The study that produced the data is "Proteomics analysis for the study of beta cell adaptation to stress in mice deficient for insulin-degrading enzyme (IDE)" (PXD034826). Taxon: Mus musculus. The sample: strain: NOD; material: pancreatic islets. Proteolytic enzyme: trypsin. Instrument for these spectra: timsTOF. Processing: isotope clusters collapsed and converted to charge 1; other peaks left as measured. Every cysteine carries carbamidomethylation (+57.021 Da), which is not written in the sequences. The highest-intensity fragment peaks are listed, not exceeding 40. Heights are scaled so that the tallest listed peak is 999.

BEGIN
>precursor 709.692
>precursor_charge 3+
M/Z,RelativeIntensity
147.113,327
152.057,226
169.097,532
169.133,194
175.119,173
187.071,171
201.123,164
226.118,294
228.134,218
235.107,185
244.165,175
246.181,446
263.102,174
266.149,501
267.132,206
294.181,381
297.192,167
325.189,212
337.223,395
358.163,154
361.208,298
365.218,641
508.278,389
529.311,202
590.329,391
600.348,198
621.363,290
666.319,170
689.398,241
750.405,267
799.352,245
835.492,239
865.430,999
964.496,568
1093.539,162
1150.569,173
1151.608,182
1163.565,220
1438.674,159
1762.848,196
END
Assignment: APPVPGAVSGGSGEVDELFDVK
ID confidence: very high
Modified residues: none; Chemical formula: C94H147N23O33; Calculated mass: 2126.0532 Da; Bonds covered: 15 of 21; Protein's organism: Mus musculus
Assigned peaks: 147.11 -> y1, 169.10 -> b2, 187.07 -> int. GE, 226.12 -> int. PGA, 228.13 -> int. GAV, 235.11 -> int. FD-CO, 246.18 -> y2, 263.10 -> int. FD, 266.15 -> b3, 294.18 -> int. PPV, 325.19 -> int. VPGA, 337.22 -> a4, 358.16 -> int. DEL, 361.21 -> y3, 365.22 -> b4, 508.28 -> y4, 590.33 -> b7, 621.36 -> y5, 689.40 -> b8, 750.41 -> y6, 865.43 -> y7, 964.50 -> y8, 1093.54 -> y9, 1150.57 -> y10, 1163.57 -> b14, 1438.67 -> y14, 1762.85 -> y18